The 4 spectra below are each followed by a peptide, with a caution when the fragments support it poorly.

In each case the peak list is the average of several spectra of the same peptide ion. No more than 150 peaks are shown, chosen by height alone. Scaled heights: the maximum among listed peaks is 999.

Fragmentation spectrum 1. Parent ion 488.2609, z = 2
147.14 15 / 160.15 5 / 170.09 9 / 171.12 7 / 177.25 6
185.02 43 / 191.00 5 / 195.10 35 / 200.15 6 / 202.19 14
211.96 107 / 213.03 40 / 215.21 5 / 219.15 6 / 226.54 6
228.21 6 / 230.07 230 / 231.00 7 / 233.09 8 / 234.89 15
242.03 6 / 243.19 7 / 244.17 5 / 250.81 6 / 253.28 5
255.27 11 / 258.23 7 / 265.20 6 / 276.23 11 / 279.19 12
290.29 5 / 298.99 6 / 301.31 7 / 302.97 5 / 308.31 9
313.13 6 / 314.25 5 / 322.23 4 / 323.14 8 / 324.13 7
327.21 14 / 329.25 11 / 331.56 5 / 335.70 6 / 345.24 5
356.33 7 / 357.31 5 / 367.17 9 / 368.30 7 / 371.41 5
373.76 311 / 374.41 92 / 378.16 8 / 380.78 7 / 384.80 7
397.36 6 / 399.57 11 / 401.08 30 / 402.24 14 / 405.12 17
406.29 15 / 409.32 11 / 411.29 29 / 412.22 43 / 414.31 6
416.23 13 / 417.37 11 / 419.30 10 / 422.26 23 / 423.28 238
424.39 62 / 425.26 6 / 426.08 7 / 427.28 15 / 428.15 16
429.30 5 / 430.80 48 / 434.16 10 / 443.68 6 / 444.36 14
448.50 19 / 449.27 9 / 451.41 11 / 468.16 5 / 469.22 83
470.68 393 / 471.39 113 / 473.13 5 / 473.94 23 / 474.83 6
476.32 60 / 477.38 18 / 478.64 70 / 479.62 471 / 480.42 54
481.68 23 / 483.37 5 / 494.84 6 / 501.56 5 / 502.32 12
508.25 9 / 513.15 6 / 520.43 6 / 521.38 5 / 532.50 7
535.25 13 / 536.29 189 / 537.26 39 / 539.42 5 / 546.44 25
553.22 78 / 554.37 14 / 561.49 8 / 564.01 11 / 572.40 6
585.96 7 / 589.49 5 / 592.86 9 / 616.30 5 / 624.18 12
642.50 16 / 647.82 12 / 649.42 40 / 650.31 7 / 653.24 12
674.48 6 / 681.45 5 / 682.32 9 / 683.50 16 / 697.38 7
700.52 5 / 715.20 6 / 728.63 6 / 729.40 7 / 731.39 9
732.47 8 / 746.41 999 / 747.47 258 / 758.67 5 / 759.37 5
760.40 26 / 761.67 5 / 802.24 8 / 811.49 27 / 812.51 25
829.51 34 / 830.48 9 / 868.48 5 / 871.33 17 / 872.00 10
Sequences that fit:
1) DNPLIFEK (near certain)
Bond coverage: 6 of 7
Stretches of unproven order: F6-E7
Peak annotations:
b2-H2O+ 211.96
b2+ 230.07
y6++ 373.76
a4+ 412.22
y3+ 423.28
y3+ isotope 424.39
y7++ 430.80
p-H2O++ 479.62
y4+ 536.29
y4+ isotope 537.26
b5+ 553.22
b5+ isotope 554.37
y5+ 649.42
y5+ isotope 650.31
y6+ 746.41
y6+ isotope 747.47
b7-H2O+ 811.49
b7+ 829.51
b7+ isotope 830.48

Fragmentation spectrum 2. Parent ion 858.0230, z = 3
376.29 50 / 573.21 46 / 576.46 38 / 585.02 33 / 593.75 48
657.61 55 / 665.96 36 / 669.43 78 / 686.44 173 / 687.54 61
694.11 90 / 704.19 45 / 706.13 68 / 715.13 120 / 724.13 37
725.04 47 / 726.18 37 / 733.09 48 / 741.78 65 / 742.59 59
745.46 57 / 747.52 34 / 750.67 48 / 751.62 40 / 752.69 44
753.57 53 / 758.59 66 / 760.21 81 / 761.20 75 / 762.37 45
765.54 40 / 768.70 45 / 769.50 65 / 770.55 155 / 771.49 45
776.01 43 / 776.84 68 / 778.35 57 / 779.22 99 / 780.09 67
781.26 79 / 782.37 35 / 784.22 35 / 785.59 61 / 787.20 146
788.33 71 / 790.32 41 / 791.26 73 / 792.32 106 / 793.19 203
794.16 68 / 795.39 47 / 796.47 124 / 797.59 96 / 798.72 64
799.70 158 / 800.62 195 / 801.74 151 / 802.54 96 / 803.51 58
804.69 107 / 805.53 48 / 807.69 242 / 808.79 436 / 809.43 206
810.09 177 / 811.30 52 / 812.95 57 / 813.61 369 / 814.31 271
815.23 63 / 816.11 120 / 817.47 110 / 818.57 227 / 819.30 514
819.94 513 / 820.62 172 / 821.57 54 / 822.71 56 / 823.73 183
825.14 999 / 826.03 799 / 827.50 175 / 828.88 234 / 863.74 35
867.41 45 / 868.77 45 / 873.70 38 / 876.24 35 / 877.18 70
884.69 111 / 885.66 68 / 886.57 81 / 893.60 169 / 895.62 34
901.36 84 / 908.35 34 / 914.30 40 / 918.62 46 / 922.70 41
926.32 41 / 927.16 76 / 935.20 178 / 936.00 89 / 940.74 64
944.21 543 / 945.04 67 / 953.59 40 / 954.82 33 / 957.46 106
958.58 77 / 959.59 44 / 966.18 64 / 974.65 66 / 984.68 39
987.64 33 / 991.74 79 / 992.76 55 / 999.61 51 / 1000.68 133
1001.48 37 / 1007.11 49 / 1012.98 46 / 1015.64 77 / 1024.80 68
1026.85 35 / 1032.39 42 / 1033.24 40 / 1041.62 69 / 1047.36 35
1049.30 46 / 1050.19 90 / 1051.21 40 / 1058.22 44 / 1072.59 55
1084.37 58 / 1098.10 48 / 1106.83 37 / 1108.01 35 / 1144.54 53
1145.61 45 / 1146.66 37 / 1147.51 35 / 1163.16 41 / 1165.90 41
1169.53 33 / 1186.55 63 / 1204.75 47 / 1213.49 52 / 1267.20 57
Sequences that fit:
1) TDQNNLTNNENQNNDNSS(ph)VQTK (toss-up)
2) TDQNNLTNNENQNNDNS(ph)SVQTK (toss-up)
Positional isomers that this scan does not fully resolve.
Peak annotations under the best match:
y3+ 376.29
b5+ 573.21
b6+ 686.44
b6+ isotope 687.54
b12++ 694.11
y12++ 715.13
y7-H3PO4+ 745.46
y13++ 779.22
b7+ or y14-H3PO4++ 787.20
p-H3PO4+++ 825.14
y14-H2O++ 827.50
y15++ 893.60
b8+ 901.36
y16++ 944.21
y17++ or b18-H3PO4++ 1000.68
b19-H3PO4++ 1050.19
b10+ 1144.54
b10+ isotope 1145.61
y10+ 1186.55

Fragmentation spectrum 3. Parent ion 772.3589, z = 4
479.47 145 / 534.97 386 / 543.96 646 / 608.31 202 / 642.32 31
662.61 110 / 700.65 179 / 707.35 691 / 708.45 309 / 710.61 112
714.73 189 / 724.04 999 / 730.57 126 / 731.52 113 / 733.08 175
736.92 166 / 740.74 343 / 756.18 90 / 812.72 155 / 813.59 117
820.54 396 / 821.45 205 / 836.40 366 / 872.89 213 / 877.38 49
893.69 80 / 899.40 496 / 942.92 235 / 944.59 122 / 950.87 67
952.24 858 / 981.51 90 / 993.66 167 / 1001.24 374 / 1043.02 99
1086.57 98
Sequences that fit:
1) NQIKDEYITNKENS(ph)KDEHIVTDNMK (toss-up)
2) NQIKDEY(ph)ITNKENSKDEHIVTDNMK (long shot)
3) NQIKDEYIT(ph)NKENSKDEHIVTDNMK (long shot)
Positional isomers that this scan does not fully resolve.
Peak annotations under the best match:
y8++ 479.47
y9++ 543.96
y5+ 608.31
y6+ 707.35
y6+ isotope 708.45
b18-H3PO4+++ 724.04
y18+++ 733.08
y7+ 820.54
y7+ isotope 821.45
b22+++ 899.40
b16-H3PO4++ 952.24
b16++ 1001.24
y9+ 1086.57

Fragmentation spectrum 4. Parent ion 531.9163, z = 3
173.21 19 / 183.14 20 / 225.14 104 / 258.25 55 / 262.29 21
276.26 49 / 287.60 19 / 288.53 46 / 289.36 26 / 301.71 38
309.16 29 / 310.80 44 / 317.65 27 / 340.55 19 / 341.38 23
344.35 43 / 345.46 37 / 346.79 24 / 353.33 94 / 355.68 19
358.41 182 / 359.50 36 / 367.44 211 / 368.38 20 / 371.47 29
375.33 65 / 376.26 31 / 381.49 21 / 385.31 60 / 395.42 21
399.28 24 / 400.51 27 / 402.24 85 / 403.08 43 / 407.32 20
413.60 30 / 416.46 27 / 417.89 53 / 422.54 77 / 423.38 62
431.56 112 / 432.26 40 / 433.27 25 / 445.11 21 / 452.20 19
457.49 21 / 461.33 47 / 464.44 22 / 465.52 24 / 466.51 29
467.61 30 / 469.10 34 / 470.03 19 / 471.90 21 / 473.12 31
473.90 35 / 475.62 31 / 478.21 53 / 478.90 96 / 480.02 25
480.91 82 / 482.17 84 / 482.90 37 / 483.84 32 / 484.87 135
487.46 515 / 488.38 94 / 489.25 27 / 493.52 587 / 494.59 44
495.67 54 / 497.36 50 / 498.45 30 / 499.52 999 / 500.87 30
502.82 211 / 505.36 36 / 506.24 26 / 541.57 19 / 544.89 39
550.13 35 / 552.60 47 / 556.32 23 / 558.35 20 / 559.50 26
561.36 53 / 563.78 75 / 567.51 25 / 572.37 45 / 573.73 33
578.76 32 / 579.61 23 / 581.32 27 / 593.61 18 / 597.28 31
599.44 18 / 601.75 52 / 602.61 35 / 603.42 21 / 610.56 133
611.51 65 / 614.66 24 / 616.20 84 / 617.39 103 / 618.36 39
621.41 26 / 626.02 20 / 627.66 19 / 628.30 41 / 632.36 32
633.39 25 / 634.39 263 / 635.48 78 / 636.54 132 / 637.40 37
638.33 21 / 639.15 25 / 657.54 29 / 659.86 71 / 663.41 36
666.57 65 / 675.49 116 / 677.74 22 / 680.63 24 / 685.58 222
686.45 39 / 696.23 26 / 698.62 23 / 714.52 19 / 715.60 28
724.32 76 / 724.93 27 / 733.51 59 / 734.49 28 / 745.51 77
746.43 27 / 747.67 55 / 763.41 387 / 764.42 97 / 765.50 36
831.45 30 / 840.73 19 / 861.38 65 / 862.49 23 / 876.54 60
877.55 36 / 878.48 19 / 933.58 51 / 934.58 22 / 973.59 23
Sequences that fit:
1) SHKST(ph)PLEQMVEK (toss-up)
2) SHKS(ph)TPLEQMVEK (toss-up)
Positional isomers that this scan does not fully resolve.
Peak annotations under the best match:
b2+ 225.14
y2+ 276.26
b3+ 353.33
b7-H3PO4++ 367.44
y3+ 375.33
b8++ 480.91
y8++ 487.46
p-H3PO4+++ 499.52
b10++ 610.56
y5-H2O+ 616.20
y5-NH3+ 617.39
y5-NH3+ isotope 618.36
y5+ 634.39
y5+ isotope 635.48
y11-H3PO4++ 636.54
b12-H3PO4++ 675.49
y11++ 685.58
y6+ 763.41
y6+ isotope 764.42
b7+ 831.45
y7+ 876.54
y7+ isotope 877.55
y8+ 973.59

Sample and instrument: Species: Plasmodium falciparum. Fragmentation mode: CID. Fragment masses are of low resolution, good to about 0.5 m/z.